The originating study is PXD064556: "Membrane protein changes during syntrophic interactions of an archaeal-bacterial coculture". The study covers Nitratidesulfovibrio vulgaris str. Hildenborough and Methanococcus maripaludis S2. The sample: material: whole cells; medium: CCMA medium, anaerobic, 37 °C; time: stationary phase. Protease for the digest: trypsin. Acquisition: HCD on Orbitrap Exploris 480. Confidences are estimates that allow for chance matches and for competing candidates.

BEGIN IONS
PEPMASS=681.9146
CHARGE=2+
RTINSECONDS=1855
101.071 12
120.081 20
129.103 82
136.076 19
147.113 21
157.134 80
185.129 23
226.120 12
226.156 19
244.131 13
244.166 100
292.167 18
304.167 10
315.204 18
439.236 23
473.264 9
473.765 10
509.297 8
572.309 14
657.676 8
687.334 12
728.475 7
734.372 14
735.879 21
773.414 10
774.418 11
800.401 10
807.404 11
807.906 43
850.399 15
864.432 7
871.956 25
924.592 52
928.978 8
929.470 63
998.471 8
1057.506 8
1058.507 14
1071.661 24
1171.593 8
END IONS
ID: YKFPVLVIGGAAK
Confidence: probable
Mods: none | Theoretical neutral mass: 1361.8071 Da | Error: +5.5 ppm | Matched intensity: 30% | Bonds covered: 4 of 12 | Protein match: Glutamate synthase large subunit archaeal subunit 3 (MMP0082, Q6M136)
Peak assignments: 120.08 is F immonium, 129.10 is y1-H2O+, 136.08 is Y immonium, 147.11 is y1+, 292.17 is b2+, 439.24 is b3+, 728.48 is y8+, 924.59 is y10+, 1071.66 is y11+
Probable second peptide in the scan: ALDKFVRDVFYDEQAPK, charge 3, m/z 681.02; its peaks: 185.13 is b2+, 244.17 is y2+, 315.20 is y3+, 572.31 is y5+, 687.33 is y6+, 850.40 is y7+